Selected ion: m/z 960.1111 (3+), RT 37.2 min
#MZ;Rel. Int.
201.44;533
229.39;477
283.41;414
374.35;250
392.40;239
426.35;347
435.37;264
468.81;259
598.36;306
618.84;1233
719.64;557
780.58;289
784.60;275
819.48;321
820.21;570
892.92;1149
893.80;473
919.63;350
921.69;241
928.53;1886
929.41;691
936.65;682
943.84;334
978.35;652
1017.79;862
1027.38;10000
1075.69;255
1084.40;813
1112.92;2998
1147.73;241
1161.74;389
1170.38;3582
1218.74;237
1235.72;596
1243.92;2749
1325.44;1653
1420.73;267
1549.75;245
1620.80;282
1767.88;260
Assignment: no peptide assigned
Observed mass: 2877.311 Da

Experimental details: Proteins were digested with trypsin. Data acquired on Orbitrap Fusion Lumos. Fragment tolerance: 0.5 m/z.